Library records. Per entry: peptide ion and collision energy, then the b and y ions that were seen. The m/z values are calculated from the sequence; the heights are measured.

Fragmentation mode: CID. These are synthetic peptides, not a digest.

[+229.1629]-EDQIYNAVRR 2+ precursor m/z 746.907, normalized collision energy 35
	mass=331.220, height=41 [y(2)]
	mass=359.213, height=163 [b(1)]
	mass=474.240, height=1000 [b(2)]
	mass=501.326, height=122 [y(4)]
	mass=510.291, height=490 [y(8)^2]
	mass=567.804, height=306 [y(9)^2]
	mass=602.298, height=143 [b(3)]
	mass=615.369, height=61 [y(5)]
	mass=659.851, height=428 [b(9)^2]
	mass=715.382, height=326 [b(4)]
	mass=778.432, height=41 [y(6)]
	mass=878.446, height=102 [b(5)]
	mass=891.516, height=61 [y(7)]
	mass=992.489, height=20 [b(6)]
	mass=1019.574, height=653 [y(8)]
	mass=1063.526, height=61 [b(7)]
	mass=1134.601, height=122 [y(9)]
	mass=1162.594, height=61 [b(8)]
	mass=1318.695, height=796 [b(9)]

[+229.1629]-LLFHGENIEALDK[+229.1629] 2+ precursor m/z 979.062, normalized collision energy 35
	mass=343.254, height=310 [b(1)]
	mass=376.276, height=950 [y(1)]
	mass=456.338, height=600 [b(2)]
	mass=463.768, height=20 [b(6)^2]
	mass=491.303, height=230 [y(2)]
	mass=520.790, height=40 [b(7)^2]
	mass=577.332, height=30 [b(8)^2]
	mass=603.407, height=660 [b(3)]
	mass=604.387, height=290 [y(3)]
	mass=641.853, height=50 [b(9)^2]
	mass=675.424, height=490 [y(4)]
	mass=677.372, height=30 [b(10)^2]
	mass=677.862, height=130 [y(10)^2]
	mass=733.914, height=30 [b(11)^2]
	mass=740.466, height=480 [b(4)]
	mass=751.396, height=60 [y(11)^2]
	mass=791.427, height=50 [b(12)^2]
	mass=797.487, height=140 [b(5)]
	mass=804.466, height=340 [y(5)]
	mass=807.938, height=140 [y(12)^2]
	mass=917.551, height=180 [y(6)]
	mass=926.530, height=330 [b(6)]
	mass=1031.593, height=320 [y(7)]
	mass=1040.573, height=290 [b(7)]
	mass=1153.657, height=220 [b(8)]
	mass=1160.636, height=150 [y(8)]
	mass=1217.657, height=1000 [y(9)]
	mass=1282.699, height=360 [b(9)]
	mass=1353.736, height=180 [b(10)]
	mass=1354.716, height=730 [y(10)]
	mass=1466.820, height=190 [b(11)]
	mass=1501.785, height=350 [y(11)]
	mass=1581.847, height=780 [b(12)]
	mass=1614.869, height=190 [y(12)]

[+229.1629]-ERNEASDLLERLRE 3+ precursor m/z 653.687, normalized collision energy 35
	mass=287.177, height=103 [y(4)^2]
	mass=315.182, height=15 [b(3)^2]
	mass=359.213, height=44 [b(1)]
	mass=379.703, height=59 [b(4)^2]
	mass=417.246, height=29 [y(3)]
	mass=464.782, height=1000 [y(7)^2]
	mass=515.314, height=44 [b(2)]
	mass=516.251, height=294 [b(7)^2]
	mass=522.296, height=29 [y(8)^2]
	mass=565.812, height=15 [y(9)^2]
	mass=573.347, height=88 [y(4)]
	mass=601.330, height=250 [y(10)^2]
	mass=629.357, height=88 [b(3)]
	mass=693.857, height=103 [b(10)^2]
	mass=722.873, height=29 [y(12)^2]
	mass=758.399, height=88 [b(4)]
	mass=771.907, height=29 [b(11)^2]
	mass=800.924, height=29 [y(13)^2]
	mass=828.449, height=88 [b(12)^2]
	mass=829.437, height=29 [b(5)]
	mass=906.500, height=15 [b(13)^2]
	mass=928.557, height=29 [y(7)]
	mass=1031.495, height=294 [b(7)]
	mass=1386.706, height=29 [b(10)]

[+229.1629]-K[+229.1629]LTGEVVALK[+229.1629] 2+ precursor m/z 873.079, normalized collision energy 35
	mass=376.276, height=900 [y(1)]
	mass=472.803, height=20 [y(7)^2]
	mass=489.360, height=640 [y(2)]
	mass=494.316, height=210 [b(5)^2]
	mass=543.850, height=310 [b(6)^2]
	mass=560.397, height=920 [y(3)]
	mass=579.868, height=40 [y(9)^2]
	mass=587.428, height=1000 [b(1)]
	mass=593.384, height=700 [b(7)^2]
	mass=628.903, height=710 [b(8)^2]
	mass=659.465, height=500 [y(4)]
	mass=685.445, height=120 [b(9)^2]
	mass=700.512, height=450 [b(2)]
	mass=758.534, height=640 [y(5)]
	mass=801.560, height=290 [b(3)]
	mass=858.581, height=140 [b(4)]
	mass=887.576, height=70 [y(6)]
	mass=944.598, height=480 [y(7)]
	mass=987.624, height=610 [b(5)]
	mass=1045.646, height=580 [y(8)]
	mass=1086.692, height=680 [b(6)]
	mass=1158.729, height=940 [y(9)]
	mass=1185.761, height=960 [b(7)]
	mass=1256.798, height=900 [b(8)]
	mass=1369.882, height=760 [b(9)]

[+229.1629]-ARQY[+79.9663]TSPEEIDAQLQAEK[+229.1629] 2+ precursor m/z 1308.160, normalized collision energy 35
	mass=376.276, height=50 [y(1)]
	mass=457.308, height=20 [b(2)]
	mass=505.318, height=50 [y(2)]
	mass=576.355, height=70 [y(3)]
	mass=686.311, height=30 [b(9)^2]
	mass=687.377, height=20 [y(10)^2]
	mass=704.414, height=60 [y(4)]
	mass=800.366, height=10 [b(11)^2]
	mass=817.498, height=90 [y(5)]
	mass=828.397, height=20 [b(4)]
	mass=929.444, height=50 [b(5)]
	mass=945.557, height=50 [y(6)]
	mass=956.456, height=20 [b(14)^2]
	mass=1015.980, height=60 [y(15)^2]
	mass=1016.476, height=760 [b(6)]
	mass=1020.485, height=30 [b(15)^2]
	mass=1056.004, height=30 [b(16)^2]
	mass=1113.529, height=30 [b(7)]
	mass=1120.525, height=70 [b(17)^2]
	mass=1131.621, height=130 [y(8)]
	mass=1158.060, height=30 [y(17)^2]
	mass=1242.572, height=140 [b(8)]
	mass=1244.705, height=1000 [y(9)]
	mass=1371.614, height=80 [b(9)]
	mass=1373.747, height=90 [y(10)]
	mass=1484.698, height=80 [b(10)]
	mass=1502.790, height=160 [y(11)]
	mass=1599.843, height=490 [y(12)]
	mass=1670.762, height=40 [b(12)]
	mass=1686.875, height=50 [y(13)]
	mass=1787.922, height=10 [y(14)]
	mass=1798.821, height=20 [b(13)]
	mass=1911.905, height=30 [b(14)]

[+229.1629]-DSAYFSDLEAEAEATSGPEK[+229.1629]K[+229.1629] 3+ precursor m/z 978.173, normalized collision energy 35
	mass=345.197, height=100 [b(1)]
	mass=367.270, height=160 [y(2)^2]
	mass=376.276, height=140 [y(1)]
	mass=432.229, height=90 [b(2)]
	mass=480.318, height=200 [y(4)^2]
	mass=503.266, height=190 [b(3)]
	mass=508.829, height=210 [y(5)^2]
	mass=552.345, height=180 [y(6)^2]
	mass=602.869, height=250 [y(7)^2]
	mass=638.387, height=540 [y(8)^2]
	mass=666.330, height=470 [b(4)]
	mass=702.909, height=100 [y(9)^2]
	mass=733.534, height=140 [y(2)]
	mass=738.427, height=350 [y(10)^2]
	mass=802.948, height=130 [y(11)^2]
	mass=813.398, height=350 [b(5)]
	mass=838.467, height=190 [y(12)^2]
	mass=862.576, height=60 [y(3)]
	mass=900.430, height=150 [b(6)]
	mass=902.988, height=100 [y(13)^2]
	mass=959.629, height=940 [y(4)]
	mass=1015.457, height=850 [b(7)]
	mass=1016.650, height=1000 [y(5)]
	mass=1060.560, height=80 [y(16)^2]
	mass=1103.682, height=500 [y(6)]
	mass=1128.541, height=280 [b(8)]
	mass=1134.094, height=150 [y(17)^2]
	mass=1204.730, height=400 [y(7)]
	mass=1215.626, height=220 [y(18)^2]
	mass=1251.144, height=120 [y(19)^2]
	mass=1257.584, height=460 [b(9)]
	mass=1275.767, height=270 [y(8)]
	mass=1279.121, height=370 [b(20)^2]
	mass=1294.660, height=400 [y(20)^2]
	mass=1328.621, height=180 [b(10)]
	mass=1404.810, height=140 [y(9)]
	mass=1457.663, height=270 [b(11)]
	mass=1475.847, height=120 [y(10)]
	mass=1528.700, height=80 [b(12)]
	mass=1604.890, height=40 [y(11)]
	mass=1657.743, height=150 [b(13)]
	mass=1675.927, height=40 [y(12)]
	mass=1728.780, height=80 [b(14)]
	mass=1804.969, height=10 [y(13)]
	mass=1829.828, height=40 [b(15)]
	mass=1916.860, height=20 [b(16)]
	mass=1918.053, height=20 [y(14)]
	mass=1973.881, height=30 [b(17)]

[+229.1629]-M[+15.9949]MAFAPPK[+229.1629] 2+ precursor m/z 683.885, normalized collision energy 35
	mass=376.276, height=353 [y(1)]
	mass=377.206, height=59 [b(1)]
	mass=473.328, height=177 [y(2)]
	mass=508.246, height=59 [b(2)]
	mass=570.381, height=1000 [y(3)]
	mass=579.283, height=118 [b(3)]
	mass=641.418, height=294 [y(4)]
	mass=726.352, height=235 [b(4)]
	mass=788.487, height=177 [y(5)]
	mass=797.389, height=588 [b(5)]
	mass=859.524, height=118 [y(6)]
	mass=990.564, height=118 [y(7)]
	mass=991.494, height=59 [b(7)]